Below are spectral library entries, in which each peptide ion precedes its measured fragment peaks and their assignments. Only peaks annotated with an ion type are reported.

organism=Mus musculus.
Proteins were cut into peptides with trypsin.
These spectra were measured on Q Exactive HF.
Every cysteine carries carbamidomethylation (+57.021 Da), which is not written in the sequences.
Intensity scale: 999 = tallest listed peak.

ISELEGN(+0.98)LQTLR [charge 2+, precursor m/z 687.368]
{101.071, 188} immonium Q,{102.055, 298} immonium E,{173.128, 306} a2,{175.118, 345} y1,{183.112, 221} b2-H2O
{197.128, 149} TL-H2O internal,{201.123, 441} b2,{215.139, 226} TL internal,{217.082, 191} SE internal,{243.133, 194} EL internal
{312.154, 714} b3-H2O,{330.165, 500} b3,{389.248, 144} y3,{630.392, 350} y5,{745.415, 194} y6
{802.442, 999} y7,{931.482, 785} y8,{1044.572, 323} y9,{1260.644, 294} y11
Confidence in the match: 98%